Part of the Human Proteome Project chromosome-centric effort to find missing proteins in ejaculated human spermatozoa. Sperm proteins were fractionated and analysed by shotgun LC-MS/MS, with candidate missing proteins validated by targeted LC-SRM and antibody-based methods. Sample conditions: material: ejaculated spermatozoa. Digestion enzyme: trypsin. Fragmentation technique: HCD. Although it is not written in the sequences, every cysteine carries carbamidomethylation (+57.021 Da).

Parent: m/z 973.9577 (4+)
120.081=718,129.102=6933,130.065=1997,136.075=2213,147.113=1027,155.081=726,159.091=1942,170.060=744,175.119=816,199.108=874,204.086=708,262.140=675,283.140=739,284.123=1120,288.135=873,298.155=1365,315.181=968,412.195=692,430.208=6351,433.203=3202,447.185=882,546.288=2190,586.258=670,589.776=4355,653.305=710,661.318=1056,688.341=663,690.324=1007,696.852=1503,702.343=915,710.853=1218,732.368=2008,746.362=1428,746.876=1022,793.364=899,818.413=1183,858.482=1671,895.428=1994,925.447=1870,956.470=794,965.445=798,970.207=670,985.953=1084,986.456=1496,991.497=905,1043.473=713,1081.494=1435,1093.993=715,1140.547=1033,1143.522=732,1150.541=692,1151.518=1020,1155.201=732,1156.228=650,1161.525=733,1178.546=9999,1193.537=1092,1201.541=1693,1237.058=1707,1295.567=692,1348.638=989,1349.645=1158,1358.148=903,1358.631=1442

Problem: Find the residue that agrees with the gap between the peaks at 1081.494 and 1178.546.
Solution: The match is proline (P): gap 97.052, residue mass 97.053.

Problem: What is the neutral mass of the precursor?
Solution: Subtract 1.00728 from the m/z and multiply the result by 4: 3891.802 Da.

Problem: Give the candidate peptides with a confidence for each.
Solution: KWDPYKQGFGNVATNTDGKNYCGLPGEYWLGNDK (very high, 99%)

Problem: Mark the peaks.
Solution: y1 = 147.113, y2 = 262.140, y4 = 433.203, y5 = 546.288, y6 = 732.368, y7 = 895.428, y9 = 1081.494, y10 = 1178.546, y10 2+ = 589.776, y17 2+ = 985.953, y18 2+ = 1043.473, y19 2+ = 1093.993, y21 2+ = 1201.541, y22 2+ = 1237.058, y31 3+ = 1155.201, y32 3+ = 1193.537, b2 = 315.181, b3 = 430.208, b5 = 690.324, b6 = 818.413, b11 2+ = 661.318, b12 2+ = 710.853, y1-H2O = 129.102, y10-NH3 = 1161.525, b2-NH3 = 298.155, b3-H2O = 412.195, b12-NH3 2+ = 702.343, internal PG = 155.081, internal PGE = 284.123, internal PGEY = 447.185, Imm-F = 120.081, Imm-Y = 136.075, Imm-W = 159.091, y17 2+ isotope = 986.456

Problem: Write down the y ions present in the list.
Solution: y1, y2, y4, y5, y6, y7, y9, y10, y17, y18, y19, y21, y22, y31 and y32.

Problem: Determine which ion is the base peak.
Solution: The annotation at m/z 1178.546 is y10, which stands for the last 10 residues (PGEYWLGNDK), charge 1+.

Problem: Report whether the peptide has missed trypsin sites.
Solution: Uncut after K1, K6 and K19; total 3.